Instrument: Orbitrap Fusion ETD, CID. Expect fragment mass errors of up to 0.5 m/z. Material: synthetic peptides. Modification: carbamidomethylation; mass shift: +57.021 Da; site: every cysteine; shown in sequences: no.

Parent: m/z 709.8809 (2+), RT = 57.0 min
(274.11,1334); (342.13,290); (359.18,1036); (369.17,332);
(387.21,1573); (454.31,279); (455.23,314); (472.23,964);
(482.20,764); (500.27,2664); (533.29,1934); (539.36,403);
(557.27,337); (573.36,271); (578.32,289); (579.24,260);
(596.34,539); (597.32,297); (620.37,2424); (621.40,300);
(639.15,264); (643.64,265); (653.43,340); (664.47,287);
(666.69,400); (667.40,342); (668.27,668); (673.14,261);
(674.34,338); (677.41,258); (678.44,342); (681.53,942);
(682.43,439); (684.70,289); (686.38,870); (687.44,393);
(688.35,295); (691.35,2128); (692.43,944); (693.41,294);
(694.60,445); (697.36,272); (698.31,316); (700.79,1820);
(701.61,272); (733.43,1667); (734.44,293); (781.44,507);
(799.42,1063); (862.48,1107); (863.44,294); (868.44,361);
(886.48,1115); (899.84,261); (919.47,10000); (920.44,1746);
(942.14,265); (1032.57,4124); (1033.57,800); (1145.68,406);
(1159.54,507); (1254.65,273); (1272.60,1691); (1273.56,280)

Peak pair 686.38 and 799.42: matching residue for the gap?
The match is leucine or isoleucine (L/I): gap 113.04, residue mass 113.08.

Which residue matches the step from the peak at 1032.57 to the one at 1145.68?
The two peaks differ by 113.11; this matches leucine or isoleucine (L/I), residue mass 113.08.

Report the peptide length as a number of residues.
It contains 13 residues.

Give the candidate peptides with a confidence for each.
TGDIIGELSCLLK [99%]

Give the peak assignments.
ion	m/z
b3	274.11
a4	359.18
b4-H2O	369.17
b4	387.21
a5	472.23
b5-H2O	482.20
b5	500.27
y4	533.29
b6-H2O	539.36
b6	557.27
y10++	573.36
y5	620.37
y5 isotope	621.40
b7-H2O	668.27
b7	686.38
b7 isotope	687.44
precursor-H2O++	700.79
y6	733.43
y6 isotope	734.44
b8-H2O	781.44
b8	799.42
y7	862.48
y7 isotope	863.44
b9-H2O	868.44
b9	886.48
y8	919.47
y8 isotope	920.44
y9	1032.57
y9 isotope	1033.57
y10	1145.68
b11	1159.54
b12-H2O	1254.65
b12	1272.60
b12 isotope	1273.56

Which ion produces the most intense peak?
That's y8 at m/z 919.47, in other words the last 8 residues (GELSCLLK), charge 1+.